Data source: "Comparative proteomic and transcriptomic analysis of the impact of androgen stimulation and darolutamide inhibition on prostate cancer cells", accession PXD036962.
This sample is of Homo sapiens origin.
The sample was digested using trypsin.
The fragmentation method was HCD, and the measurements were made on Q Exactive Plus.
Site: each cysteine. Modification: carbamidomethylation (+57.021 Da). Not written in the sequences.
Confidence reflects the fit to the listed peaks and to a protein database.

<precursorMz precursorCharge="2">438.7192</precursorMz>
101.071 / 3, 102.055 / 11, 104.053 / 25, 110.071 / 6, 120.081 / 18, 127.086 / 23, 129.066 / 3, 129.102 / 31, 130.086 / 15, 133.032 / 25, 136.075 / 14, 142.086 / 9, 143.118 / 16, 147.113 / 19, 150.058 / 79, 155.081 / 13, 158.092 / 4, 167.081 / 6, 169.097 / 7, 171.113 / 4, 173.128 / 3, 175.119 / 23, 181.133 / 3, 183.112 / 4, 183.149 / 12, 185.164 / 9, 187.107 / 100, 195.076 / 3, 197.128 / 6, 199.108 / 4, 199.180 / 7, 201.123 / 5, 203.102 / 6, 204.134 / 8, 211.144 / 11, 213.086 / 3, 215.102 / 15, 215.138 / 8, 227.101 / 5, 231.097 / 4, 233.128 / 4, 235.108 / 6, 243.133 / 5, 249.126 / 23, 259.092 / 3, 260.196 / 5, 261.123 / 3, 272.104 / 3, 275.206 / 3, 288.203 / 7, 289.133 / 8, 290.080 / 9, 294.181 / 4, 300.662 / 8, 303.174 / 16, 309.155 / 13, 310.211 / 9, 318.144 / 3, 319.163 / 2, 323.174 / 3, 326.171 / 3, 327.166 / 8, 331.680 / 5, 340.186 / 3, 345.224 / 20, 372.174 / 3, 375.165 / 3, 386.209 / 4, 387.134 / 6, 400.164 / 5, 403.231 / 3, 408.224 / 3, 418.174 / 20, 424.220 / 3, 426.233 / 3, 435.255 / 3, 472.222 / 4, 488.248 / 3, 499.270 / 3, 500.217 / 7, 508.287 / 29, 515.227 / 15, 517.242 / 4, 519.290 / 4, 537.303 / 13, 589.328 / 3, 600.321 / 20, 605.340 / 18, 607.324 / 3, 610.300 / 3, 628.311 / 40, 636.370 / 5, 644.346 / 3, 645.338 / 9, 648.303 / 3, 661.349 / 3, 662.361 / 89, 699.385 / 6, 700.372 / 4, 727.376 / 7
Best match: KCEPIVM - fairly confident, 95%
Elemental formula: C37H65N9O11S2; Calculated mass: 875.4245 Da; Bonds covered: 5 of 6; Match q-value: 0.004; Species: Homo sapiens; Neutral mass: 875.424 Da; Peptide ends: one end was not made by the enzyme; Residues whose order the peaks leave open: K1-C2
Peak annotations: {"E immonium": 102.055, "M immonium": 104.053, "y1+": 150.058, "y2+": 249.126, "b2-NH3+": 272.104, "b2+": 289.133, "int PIV": 310.211, "int EPI": 340.186, "int CEP": 387.134, "b3-H2O+": 400.164, "b3+": 418.174, "int CEPI": 500.217, "b4+": 515.227, "a5+": 600.321, "b5-H2O+": 610.300, "b5+": 628.311, "a6+": 699.385, "b6+": 727.376}